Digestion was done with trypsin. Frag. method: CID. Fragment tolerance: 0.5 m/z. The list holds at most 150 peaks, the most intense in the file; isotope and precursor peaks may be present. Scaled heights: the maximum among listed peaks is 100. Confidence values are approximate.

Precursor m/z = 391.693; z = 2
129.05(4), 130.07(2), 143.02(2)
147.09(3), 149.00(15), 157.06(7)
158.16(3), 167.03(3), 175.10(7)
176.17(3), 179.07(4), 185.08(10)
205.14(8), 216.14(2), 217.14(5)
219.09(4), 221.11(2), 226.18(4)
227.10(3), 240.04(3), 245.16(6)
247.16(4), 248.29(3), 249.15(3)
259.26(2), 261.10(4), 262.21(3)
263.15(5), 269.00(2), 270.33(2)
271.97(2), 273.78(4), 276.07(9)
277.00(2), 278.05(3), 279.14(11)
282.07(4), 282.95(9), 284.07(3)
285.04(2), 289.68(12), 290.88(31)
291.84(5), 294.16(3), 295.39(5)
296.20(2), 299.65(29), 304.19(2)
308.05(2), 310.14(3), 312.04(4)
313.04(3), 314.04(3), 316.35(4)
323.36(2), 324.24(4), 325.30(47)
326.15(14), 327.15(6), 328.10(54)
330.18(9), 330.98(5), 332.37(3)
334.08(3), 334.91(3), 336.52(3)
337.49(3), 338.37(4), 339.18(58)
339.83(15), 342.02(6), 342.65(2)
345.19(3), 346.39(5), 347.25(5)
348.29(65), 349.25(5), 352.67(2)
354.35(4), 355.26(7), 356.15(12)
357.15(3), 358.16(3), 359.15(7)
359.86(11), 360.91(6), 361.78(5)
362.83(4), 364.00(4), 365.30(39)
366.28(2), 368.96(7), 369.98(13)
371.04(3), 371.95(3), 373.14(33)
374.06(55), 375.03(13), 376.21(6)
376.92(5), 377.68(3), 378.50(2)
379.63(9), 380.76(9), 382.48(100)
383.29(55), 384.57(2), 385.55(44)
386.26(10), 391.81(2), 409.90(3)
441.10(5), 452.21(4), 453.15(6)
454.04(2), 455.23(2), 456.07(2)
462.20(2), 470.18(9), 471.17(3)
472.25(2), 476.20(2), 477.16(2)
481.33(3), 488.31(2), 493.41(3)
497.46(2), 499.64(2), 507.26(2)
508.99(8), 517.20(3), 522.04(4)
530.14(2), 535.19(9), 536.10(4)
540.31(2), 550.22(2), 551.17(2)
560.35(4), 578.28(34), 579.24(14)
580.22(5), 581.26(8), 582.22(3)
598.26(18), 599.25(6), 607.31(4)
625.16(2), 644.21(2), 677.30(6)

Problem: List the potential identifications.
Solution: SPQQHVS [almost certain]

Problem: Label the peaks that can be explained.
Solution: 382.48 precursor-H2O²⁺, 348.29 y6²⁺, 339.18 b6²⁺ or y6-H2O²⁺, 578.28 b5, 299.65 y5²⁺, 598.26 y5, 579.24 b5 13C, 289.68 b5²⁺, 185.08 b2, 470.18 y4, 205.14 y2, 599.25 y5 13C, 471.17 y4 13C

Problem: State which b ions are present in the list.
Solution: b2 and b5.

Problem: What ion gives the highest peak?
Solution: The identity of the m/z 382.48 peak is precursor-H2O²⁺: the whole peptide after loss of water.

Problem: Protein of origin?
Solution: Phosphatidylglycerol--prolipoprotein diacylglyceryl transferase (lgt, P60956), residues 285 to 291.

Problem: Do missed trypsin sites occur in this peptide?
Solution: Missed cleavages: none.